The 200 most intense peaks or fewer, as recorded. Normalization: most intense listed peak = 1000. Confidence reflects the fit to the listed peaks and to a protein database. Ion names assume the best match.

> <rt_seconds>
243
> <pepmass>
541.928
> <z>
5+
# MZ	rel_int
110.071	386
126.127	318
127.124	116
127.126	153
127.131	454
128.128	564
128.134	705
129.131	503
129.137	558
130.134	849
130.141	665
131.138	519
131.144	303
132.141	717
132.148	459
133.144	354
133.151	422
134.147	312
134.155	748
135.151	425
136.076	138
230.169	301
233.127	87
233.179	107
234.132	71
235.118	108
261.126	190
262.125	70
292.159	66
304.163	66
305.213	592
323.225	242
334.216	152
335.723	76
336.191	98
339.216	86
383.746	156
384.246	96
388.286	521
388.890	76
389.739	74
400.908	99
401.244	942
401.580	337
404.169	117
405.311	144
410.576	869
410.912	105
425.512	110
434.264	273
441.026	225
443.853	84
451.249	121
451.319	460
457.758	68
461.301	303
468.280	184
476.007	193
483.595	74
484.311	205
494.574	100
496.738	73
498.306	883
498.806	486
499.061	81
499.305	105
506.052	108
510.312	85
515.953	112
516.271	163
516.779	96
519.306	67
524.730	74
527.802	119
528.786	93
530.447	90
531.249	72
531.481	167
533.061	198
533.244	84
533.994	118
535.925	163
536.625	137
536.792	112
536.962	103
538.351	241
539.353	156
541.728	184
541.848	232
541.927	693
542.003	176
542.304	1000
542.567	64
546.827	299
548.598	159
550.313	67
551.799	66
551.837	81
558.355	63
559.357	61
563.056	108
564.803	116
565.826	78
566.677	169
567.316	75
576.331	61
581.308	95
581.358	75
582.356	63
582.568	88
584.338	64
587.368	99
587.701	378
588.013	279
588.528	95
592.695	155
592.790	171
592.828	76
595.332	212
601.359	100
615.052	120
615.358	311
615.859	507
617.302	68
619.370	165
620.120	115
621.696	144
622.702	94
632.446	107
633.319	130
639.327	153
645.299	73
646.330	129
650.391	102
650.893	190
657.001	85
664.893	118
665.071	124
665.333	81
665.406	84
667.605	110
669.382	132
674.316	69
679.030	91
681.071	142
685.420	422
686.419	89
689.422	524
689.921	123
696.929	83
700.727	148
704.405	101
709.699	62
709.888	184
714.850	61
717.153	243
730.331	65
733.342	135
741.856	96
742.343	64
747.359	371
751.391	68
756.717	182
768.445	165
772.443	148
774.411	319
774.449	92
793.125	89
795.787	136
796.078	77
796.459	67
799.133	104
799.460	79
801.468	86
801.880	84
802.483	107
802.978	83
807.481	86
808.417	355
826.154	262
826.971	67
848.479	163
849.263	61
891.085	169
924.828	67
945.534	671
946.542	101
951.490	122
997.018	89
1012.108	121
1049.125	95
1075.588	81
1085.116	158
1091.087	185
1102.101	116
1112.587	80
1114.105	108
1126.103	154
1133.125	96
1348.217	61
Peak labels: 110.071 = H immonium | 126.127 = tag reporter | 127.124 = tag reporter | 127.126 = tag reporter | 127.131 = tag reporter | 128.128 = tag reporter | 128.134 = tag reporter | 129.131 = tag reporter | 129.137 = tag reporter | 130.134 = tag reporter | 130.141 = tag reporter | 131.138 = tag reporter | 131.144 = tag reporter | 132.141 = tag reporter | 132.148 = tag reporter | 133.144 = tag reporter | 133.151 = tag reporter | 134.147 = tag reporter | 134.155 = tag reporter | 135.151 = tag reporter | 136.076 = Y immonium | 305.213 = intact tag | 410.576 = b5(3+) | 410.912 = b5(3+) 13C | 451.319 = y1 | 498.306 = b3(2+) | 498.806 = b3(2+) 13C | 499.305 = b3(2+) 13C2 | 538.351 = y2 | 539.353 = y2 13C | 541.927 = p(5+) | 546.827 = b4(2+) | 587.701 = b7(3+) | 615.358 = b5(2+) | 664.893 = b6(2+) | 685.420 = y3 | 686.419 = y3 13C | 689.422 = y6(2+) | 689.921 = y6(2+) 13C | 796.459 = int. EK[TMTpro]PH | 807.481 = y8(2+) | 848.479 = y4 | 945.534 = y5 | 946.542 = y5 13C
Interpretation: [TMTpro]-EEK[TMTpro]PHVK[TMTpro]PYFSK[TMTpro]
Chance of being right: 99%
Intensity explained: 45%
Cleavages seen: 9 of 11
Taxon: Homo sapiens
Measured neutral mass: 2704.604 Da
Cleavage: one end was not made by the enzyme
Residues whose order the peaks leave open: E1-K3

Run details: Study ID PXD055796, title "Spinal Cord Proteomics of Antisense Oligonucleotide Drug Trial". Species of origin: Homo sapiens. Enzymatic digestion was performed using trypsin. The instrument in this experiment was Orbitrap Astral; ions were fragmented by HCD.